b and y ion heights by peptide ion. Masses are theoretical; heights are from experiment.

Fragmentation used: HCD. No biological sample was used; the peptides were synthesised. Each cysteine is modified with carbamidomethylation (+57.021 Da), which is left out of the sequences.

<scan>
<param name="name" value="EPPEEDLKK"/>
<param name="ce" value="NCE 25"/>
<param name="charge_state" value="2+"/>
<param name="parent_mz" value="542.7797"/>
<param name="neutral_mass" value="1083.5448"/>
<Mz>147.113 227.103 275.208 388.292 429.732 478.258 503.319 632.361 761.404 858.457 938.447</Mz>
<rel>1600 2000 700 1300 10000 4500 1400 1400 1000 8398 400</rel>
<label>"y1" "b2" "y2" "y3" "y7++" "y8++" "y4" "y5" "y6" "y7" "b8"</label>
</scan>

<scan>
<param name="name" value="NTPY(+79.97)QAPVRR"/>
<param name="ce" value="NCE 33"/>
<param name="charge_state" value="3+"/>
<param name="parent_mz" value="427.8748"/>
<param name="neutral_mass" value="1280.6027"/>
<Mz>175.119 216.098 264.174 299.693 363.722 485.237 527.341 533.763 584.287 598.378</Mz>
<rel>2600 1000 1100 1400 2200 4099 1600 10000 300 600</rel>
<label>"y1" "b2" "y4++" "y5++" "y6++" "y7++" "y4" "y8++" "y9++" "y5"</label>
</scan>

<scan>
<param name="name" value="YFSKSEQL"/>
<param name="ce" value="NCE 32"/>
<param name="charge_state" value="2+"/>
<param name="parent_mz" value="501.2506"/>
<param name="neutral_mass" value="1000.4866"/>
<Mz>132.102 260.160 311.139 398.171 476.235 526.266 604.330 613.298 691.362 742.341 838.430 870.399</Mz>
<rel>2300 1000 2000 400 500 100 1000 200 10000 700 3301 600</rel>
<label>"y1" "y2" "b2" "b3" "y4" "b4" "y5" "b5" "y6" "b6" "y7" "b7"</label>
</scan>

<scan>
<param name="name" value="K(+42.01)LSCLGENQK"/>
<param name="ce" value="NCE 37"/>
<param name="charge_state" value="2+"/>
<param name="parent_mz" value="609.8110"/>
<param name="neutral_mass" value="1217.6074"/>
<Mz>147.113 275.171 284.197 371.229 389.214 518.257 531.260 575.278 644.344 688.362 701.365 848.393 935.425 1048.509</Mz>
<rel>1100 1100 4399 2600 4299 1100 500 6099 100 3401 300 2200 10000 2300</rel>
<label>"y1" "y2" "b2" "b3" "y3" "y4" "b4" "y5" "b5" "y6" "b6" "y7" "y8" "y9"</label>
</scan>

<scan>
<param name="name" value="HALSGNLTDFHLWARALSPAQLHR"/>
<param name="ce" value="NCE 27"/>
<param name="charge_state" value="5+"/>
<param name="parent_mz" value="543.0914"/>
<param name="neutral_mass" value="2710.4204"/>
<Mz>156.593 175.119 209.103 213.135 277.164 290.646 312.178 322.187 347.188 361.209 397.711 404.725 409.219 425.262 455.225 466.241 469.265 506.960 552.646 553.320 574.836 580.284 597.289 601.669 610.355 624.358 635.336 640.011 653.831 664.346 673.694 693.368 703.394 711.389 720.376 749.403 759.936 763.063 768.410 794.416 797.421 800.757 808.442 828.466 902.000 909.442 959.513 996.016 1056.511 1080.061 1144.090</Mz>
<rel>500 1400 3301 800 500 800 3201 800 900 900 1200 400 800 5298 100 1600 200 1100 3999 5400 100 10000 600 3301 800 600 1000 7798 900 6802 9102 2600 2100 1600 3999 300 2000 1700 700 300 1600 200 600 500 200 1100 200 300 200 100 100</rel>
<label>"y2++" "y1" "b2" "y3++" "y4++" "b6++" "y2" "b3" "b7++" "y6++" "b8++" "y7++" "b4" "y3" "b9++" "b5" "y12+++" "y13+++" "y14+++" "y4" "y10++" "b6" "b11++" "y15+++" "y11++" "y5" "b17+++" "y16+++" "b12++" "b18+++" "y17+++" "b7" "y12++" "y18+++" "b20+++" "y19+++" "y13++" "b21+++" "y20+++" "b8" "y21+++" "b22+++" "y7" "y14++" "y15++" "b9" "y16++" "b18++" "b10" "b20++" "b21++"</label>
</scan>

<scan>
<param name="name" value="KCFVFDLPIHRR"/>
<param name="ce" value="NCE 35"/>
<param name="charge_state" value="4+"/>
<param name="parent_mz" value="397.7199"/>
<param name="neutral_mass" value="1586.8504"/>
<Mz>175.119 234.643 289.133 291.185 339.712 396.254 436.201 453.767 468.279 527.301 535.270 581.363 678.416 682.338 797.365</Mz>
<rel>2500 600 900 700 7998 10000 2000 5298 600 2800 2100 400 600 100 500</rel>
<label>"y1" "y3++" "b2" "y4++" "y5++" "y6++" "b3" "y7++" "y3" "y8++" "b4" "y4" "y5" "b5" "b6"</label>
</scan>

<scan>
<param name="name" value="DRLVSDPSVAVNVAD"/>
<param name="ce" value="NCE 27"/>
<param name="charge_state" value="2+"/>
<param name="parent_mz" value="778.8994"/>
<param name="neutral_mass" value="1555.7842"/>
<Mz>134.045 205.082 272.135 304.150 385.219 418.193 435.719 484.288 485.254 517.262 520.772 570.306 571.320 588.299 627.328 676.862 686.347 712.381 783.400 870.432 871.452 969.500 1040.537 1139.605 1253.648 1352.717</Mz>
<rel>200 1300 300 1000 500 1100 300 1300 2400 400 10000 5601 600 400 3799 9600 4500 600 200 1300 800 4900 5601 4299 3201 500</rel>
<label>"y1" "y2" "b2" "y3" "b3" "y4" "b8++" "b4" "b9++" "y5" "b10++" "b11++" "b5" "y6" "b12++" "b13++" "b6" "b14++" "b7" "b8" "y9" "b9" "b10" "b11" "b12" "b13"</label>
</scan>

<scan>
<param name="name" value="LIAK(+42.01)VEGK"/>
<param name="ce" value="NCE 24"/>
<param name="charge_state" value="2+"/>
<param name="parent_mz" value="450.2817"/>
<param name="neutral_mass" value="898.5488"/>
<Mz>204.134 227.175 298.213 333.177 337.198 393.740 432.245 468.318 602.351 673.388 786.472</Mz>
<rel>400 2000 100 300 500 500 600 100 800 10000 1000</rel>
<label>"y2" "b2" "b3" "y3" "y6++" "y7++" "y4" "b4" "y5" "y6" "y7"</label>
</scan>

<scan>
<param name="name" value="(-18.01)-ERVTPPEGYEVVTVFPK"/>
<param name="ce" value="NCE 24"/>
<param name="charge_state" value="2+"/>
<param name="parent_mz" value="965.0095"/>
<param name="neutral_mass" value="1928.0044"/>
<Mz>147.113 244.166 268.140 367.209 391.234 468.257 490.302 570.770 591.350 620.304 669.838 690.419 720.362 731.385 791.405 843.430 1011.489 1138.614 1140.532 1239.600 1338.669 1439.717 1461.762 1538.785 1685.853</Mz>
<rel>400 10000 500 200 5000 1100 600 700 1200 1500 1000 300 1700 800 1100 400 300 800 1100 800 1100 600 500 2500 4500</rel>
<label>"y1" "y2" "b2" "b3" "y3" "b4" "y4" "b10++" "y5" "b11++" "b12++" "y6" "b13++" "y13++" "b7" "b15++" "b9" "y10" "b10" "b11" "b12" "b13" "y13" "b14" "b15"</label>
</scan>

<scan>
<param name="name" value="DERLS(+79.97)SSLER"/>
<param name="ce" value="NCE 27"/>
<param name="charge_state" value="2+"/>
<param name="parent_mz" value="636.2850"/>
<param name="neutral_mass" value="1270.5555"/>
<Mz>175.119 304.162 401.178 417.246 504.278 514.262 578.772 591.310 758.308 871.392 1097.451</Mz>
<rel>2800 700 1200 300 1801 2200 10000 2700 1000 500 800</rel>
<label>"y1" "y2" "b3" "y3" "y4" "b4" "y9++" "y5" "y6" "y7" "b9"</label>
</scan>